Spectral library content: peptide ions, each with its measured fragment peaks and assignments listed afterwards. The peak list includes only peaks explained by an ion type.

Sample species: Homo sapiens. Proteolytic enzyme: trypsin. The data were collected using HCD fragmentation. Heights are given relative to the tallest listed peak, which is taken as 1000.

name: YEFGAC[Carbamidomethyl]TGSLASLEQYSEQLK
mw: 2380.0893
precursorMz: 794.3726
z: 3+
mz_array: [120.0813,136.0761,767.3922,1024.4973,604.3358,147.1134,293.1132,895.4517,1224.6028,265.1191,878.4239,129.1030,955.3616,260.1959,102.0558,130.0866,973.3745,388.2550,568.2407,1296.6476,1006.4748,517.2950,1137.5691,101.0716,1295.6481,1226.5159,1244.5471,345.1413]
intensity_array: [1000,769,693,690,583,466,419,406,386,378,317,284,256,255,227,207,207,200,184,168,160,157,155,153,150,143,118,98]
ion: ["imm(F)","imm(Y)","y6","y8","y5","y1","b2","y7","y10","a2","y7-NH3","y1-H2O","b9-H2O","y2","imm(E)","y1-NH3","b9","y3","b5","y11 iso1","y8-H2O","y4","y9","imm(Q)","y11","b12-H2O","b12","internal SEQ"]
How sure: confident

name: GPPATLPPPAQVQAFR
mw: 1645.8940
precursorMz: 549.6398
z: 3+
mz_array: [916.5042,507.2804,537.3005,555.8076,127.0871,521.2847,620.3536,519.2969,155.0817,1110.6046,748.4133,1013.5470,175.1190,458.7549,270.1448,819.4451,120.0812,252.1362,101.0719,616.3494,899.4739,393.2266,363.2030,634.3567,509.3122]
intensity_array: [1000,882,840,706,648,513,457,448,417,413,387,382,302,270,264,260,256,248,182,175,174,170,165,127,118]
ion: ["y8","y9++","b6","y10++","a2","y4","y5","b6-H2O","b2","y10","y6","y9","y1","y8++","internal PAT","y7","imm(F)","b3","imm(Q)","b7-H2O","y8-NH3","y3","internal PPPA","b7","a6"]
How sure: confident

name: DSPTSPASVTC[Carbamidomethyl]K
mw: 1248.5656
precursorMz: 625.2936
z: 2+
mz_array: [762.3812,524.2620,849.4157,950.4635,147.1130,199.1083,268.1292,129.1029,171.1133,408.1928,416.2059,1047.5131,594.2909,175.0721,181.0971,616.2897,286.1408,130.0864,470.1865,381.6955,665.3297,282.1092,383.1543,307.1437,515.2556,203.0669,831.3981,201.1237,185.0923,425.2106,507.2586,488.2030]
intensity_array: [1000,822,551,288,284,274,273,236,181,179,175,165,140,138,129,123,120,108,105,104,100,87,84,81,76,69,66,66,64,60,55,47]
ion: ["y7","y10++","y8","y9","y1","internal PT","internal SPT-H2O","y1-H2O","internal PT-CO","y3","y8-H2O++","y10","y5","a2","internal PT-H2O","precursor-H2O++","internal SPT","y1-NH3","b5-H2O","y7++","y6","b3-H2O","b4-H2O","y2","y10-H2O++","b2","y8-H2O","internal VT","internal SP","y8++","y4","b5"]
How sure: confident

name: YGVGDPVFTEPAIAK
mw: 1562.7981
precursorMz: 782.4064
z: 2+
mz_array: [1072.6044,499.3250,876.4824,221.0919,492.2096,1244.6516,729.4167,136.0758,536.8093,272.1241,200.1399,329.1469,129.1026,169.1336,218.1499,197.1293,320.1595,628.3637,574.2874,975.5504,214.1193,1187.6223,464.2147,157.0978,147.1129,120.0815,344.1973,130.0874,377.1819,688.3340,773.4041,282.1814,835.3913,353.2181,193.0979,474.1987,185.0918,213.0867,312.1554]
intensity_array: [1000,511,455,413,349,230,222,216,216,175,174,164,138,129,126,124,120,102,101,92,90,90,90,83,81,68,67,57,55,53,51,45,44,40,40,36,32,28,26]
ion: ["y10","y5","y8","b2","b5","y12","y7","imm(Y)","y10++","internal VGD","y2-H2O","internal GVGD","y1-H2O","internal PV-CO","y2","internal PV","b3","y6","internal PVFTE","y9","internal GVG","y11","a5","internal GV","y1","imm(F)","internal PVF","y1-NH3","b4","b7","precursor-H2O++","internal PAI","b8","internal PAIA","a2","b5-H2O","internal DP-CO","internal DP","internal DPV"]
How sure: confident